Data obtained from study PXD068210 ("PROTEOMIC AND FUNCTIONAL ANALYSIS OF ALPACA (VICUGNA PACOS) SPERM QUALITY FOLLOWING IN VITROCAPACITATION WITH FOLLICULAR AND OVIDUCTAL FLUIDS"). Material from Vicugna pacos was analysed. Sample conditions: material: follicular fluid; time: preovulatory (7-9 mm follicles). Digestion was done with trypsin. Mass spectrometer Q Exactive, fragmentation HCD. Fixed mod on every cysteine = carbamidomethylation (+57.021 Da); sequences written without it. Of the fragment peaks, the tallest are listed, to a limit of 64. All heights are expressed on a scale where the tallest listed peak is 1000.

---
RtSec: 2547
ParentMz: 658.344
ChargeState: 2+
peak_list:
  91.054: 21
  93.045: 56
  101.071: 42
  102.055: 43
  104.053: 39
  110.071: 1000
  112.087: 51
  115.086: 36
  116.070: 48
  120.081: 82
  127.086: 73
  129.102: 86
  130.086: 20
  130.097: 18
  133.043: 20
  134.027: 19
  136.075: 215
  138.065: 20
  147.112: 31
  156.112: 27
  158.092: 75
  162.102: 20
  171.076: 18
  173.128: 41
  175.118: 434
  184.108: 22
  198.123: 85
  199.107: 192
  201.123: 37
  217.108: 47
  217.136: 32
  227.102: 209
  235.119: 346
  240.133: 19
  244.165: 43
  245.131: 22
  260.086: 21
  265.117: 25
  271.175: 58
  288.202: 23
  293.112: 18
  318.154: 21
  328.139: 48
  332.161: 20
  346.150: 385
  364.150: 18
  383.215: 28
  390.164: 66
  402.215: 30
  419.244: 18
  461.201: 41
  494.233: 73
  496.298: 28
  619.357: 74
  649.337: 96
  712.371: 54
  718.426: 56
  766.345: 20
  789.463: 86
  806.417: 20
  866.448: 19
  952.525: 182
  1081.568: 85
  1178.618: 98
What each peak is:
175.118 → y1
288.202 → y2
419.244 → y3
619.357 → y5
718.426 → y6
789.463 → y7
952.525 → y8
1081.568 → y9
1178.618 → y10
235.119 → b2
158.092 → y1-NH3
271.175 → y2-NH3
402.215 → y3-NH3
217.108 → b2-H2O
346.150 → b3-H2O
766.345 → b7-H2O
649.337 → parent-H2O++
173.128 → int SL-CO
199.107 → int PE-CO
201.123 → int SL
217.136 → int LM-CO
227.102 → int PE
245.131 → int LM
265.117 → int EY-CO
293.112 → int EY
332.161 → int SLM
364.150 → int EYA
390.164 → int PEY
461.201 → int PEYA
102.055 → Imm-E
104.053 → Imm-M
110.071 → Imm-H
112.087 → Imm-R-NH3
136.075 → Imm-Y
Candidate peptides:
#1 HPEYAVSLMLR (confidence 0.99)
Calculated mass: 1314.6754 Da | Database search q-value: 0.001 | Order taken from the database: S7-L8